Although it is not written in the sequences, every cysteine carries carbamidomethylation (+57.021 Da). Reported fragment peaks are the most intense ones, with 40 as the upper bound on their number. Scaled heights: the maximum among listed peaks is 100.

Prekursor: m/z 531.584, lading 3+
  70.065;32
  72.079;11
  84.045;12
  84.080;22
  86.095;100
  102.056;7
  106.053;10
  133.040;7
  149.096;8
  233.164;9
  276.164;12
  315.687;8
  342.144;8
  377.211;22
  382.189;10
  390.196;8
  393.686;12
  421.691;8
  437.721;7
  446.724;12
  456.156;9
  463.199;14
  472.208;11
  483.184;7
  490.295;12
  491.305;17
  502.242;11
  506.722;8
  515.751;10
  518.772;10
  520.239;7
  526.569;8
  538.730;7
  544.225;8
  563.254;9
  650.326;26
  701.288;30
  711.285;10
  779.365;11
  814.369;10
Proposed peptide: DTHEAFLECLTTR (99%)
Modifications: only the fixed ones
Formula: C67H105N19O24S
Calculated mass: 1591.7301 Da
Backbone bonds with an ion: 7 of 12
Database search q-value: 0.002
Precursor neutral mass: 1591.730 Da
Marked peaks: 276.16 (y2); 377.21 (y3); 490.30 (y4); 650.33 (y5); 779.37 (y6); 446.72 (y7++); 483.18 (b4); 701.29 (b6); 814.37 (b7); 472.21 (b8++); 437.72 (y7-H2O++); 342.14 (b6-H2O++); 463.20 (b8-H2O++); 84.05 (imm. E-H2O); 86.10 (imm. L/I)

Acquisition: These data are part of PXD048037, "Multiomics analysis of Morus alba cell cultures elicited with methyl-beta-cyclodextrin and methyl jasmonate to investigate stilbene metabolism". Species: Morus alba. The sample: material: suspension culture cells; extract: total protein, phenol extraction, tryptic digest; time: 72 h. Proteolytic enzyme: trypsin. Precursors were fragmented using CID; instrument: 6550 iFunnel Q-TOF LC/MS.